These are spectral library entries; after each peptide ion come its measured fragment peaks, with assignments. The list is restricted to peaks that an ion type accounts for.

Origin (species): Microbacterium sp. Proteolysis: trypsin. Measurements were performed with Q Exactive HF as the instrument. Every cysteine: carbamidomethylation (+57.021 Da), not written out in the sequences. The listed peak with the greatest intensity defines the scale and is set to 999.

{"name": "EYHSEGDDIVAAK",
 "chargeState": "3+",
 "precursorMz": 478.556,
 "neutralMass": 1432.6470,
 "msms": [[388.256, 999, "y4"], [289.187, 731, "y3"], [147.113, 682, "y1"], [218.150, 621, "y2"], [129.103, 428, "y1-H2O"], [915.312, 427, "b8-H2O"], [110.072, 361, "immonium H"], [130.086, 285, "y1-NH3"], [933.323, 276, "b8"], [412.159, 255, "b3-H2O"], [171.113, 186, "int(VA)"], [800.283, 173, "b7-H2O"], [501.340, 167, "y5"], [200.140, 158, "y2-H2O"], [499.192, 155, "b4-H2O"], [628.238, 131, "b5-H2O"], [430.171, 131, "b3"], [201.124, 129, "y2-NH3"], [685.261, 73, "b6-H2O"], [616.364, 55, "y6"], [225.099, 46, "int(HS)"], [646.246, 46, "b5"], [284.195, 45, "int(IVA)"], [173.056, 42, "int(GD)"], [242.150, 40, "int(VAA)"], [143.119, 40, "int(VA-CO)"], [102.055, 36, "a1"]]}
How sure: 99%

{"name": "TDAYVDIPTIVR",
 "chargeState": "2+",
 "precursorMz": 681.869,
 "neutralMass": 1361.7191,
 "msms": [[288.117, 999, "b3"], [585.371, 981, "y5"], [217.082, 941, "b2"], [912.553, 847, "y8"], [813.477, 773, "y7"], [175.119, 314, "y1"], [189.087, 251, "a2"], [698.454, 235, "y6"], [136.076, 230, "immonium Y"]]}
How sure: 99%

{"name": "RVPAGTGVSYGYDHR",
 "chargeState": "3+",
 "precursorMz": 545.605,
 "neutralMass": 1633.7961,
 "msms": [[312.177, 999, "y2"], [136.076, 780, "immonium Y"], [639.357, 701, "b7"], [647.286, 495, "y5"], [175.119, 486, "y1"], [897.378, 438, "y7"], [810.348, 194, "y6"], [424.262, 119, "b4"]]}
How sure: 99%